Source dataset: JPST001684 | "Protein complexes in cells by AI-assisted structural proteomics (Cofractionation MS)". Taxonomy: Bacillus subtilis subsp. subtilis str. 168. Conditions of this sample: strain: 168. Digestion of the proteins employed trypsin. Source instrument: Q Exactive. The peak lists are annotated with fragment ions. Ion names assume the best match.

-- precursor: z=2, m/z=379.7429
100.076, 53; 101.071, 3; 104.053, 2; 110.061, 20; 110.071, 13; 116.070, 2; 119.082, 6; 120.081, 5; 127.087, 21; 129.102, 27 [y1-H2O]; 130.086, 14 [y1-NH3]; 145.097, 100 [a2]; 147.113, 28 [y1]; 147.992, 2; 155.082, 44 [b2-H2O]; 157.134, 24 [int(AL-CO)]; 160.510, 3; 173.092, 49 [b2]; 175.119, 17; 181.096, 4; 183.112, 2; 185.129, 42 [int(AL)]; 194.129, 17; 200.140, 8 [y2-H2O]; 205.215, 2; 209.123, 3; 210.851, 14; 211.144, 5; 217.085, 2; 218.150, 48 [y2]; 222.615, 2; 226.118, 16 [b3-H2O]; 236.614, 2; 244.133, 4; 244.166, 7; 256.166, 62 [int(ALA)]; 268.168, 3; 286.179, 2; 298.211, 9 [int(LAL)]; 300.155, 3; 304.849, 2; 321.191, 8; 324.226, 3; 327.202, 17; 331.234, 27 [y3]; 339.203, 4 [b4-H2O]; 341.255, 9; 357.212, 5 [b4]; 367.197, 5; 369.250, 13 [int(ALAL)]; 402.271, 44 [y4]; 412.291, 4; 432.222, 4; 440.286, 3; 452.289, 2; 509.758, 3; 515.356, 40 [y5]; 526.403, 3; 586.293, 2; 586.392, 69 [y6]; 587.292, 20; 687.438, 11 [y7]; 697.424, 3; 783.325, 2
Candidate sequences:
#1 ATALALAK (99%)
Formula: C34H63N9O10
Share of listed intensity explained: 69%
Backbone bonds with an ion: 7 of 7
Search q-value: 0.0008
Taxon: Bacillus subtilis
Precursor neutral mass: 757.471 Da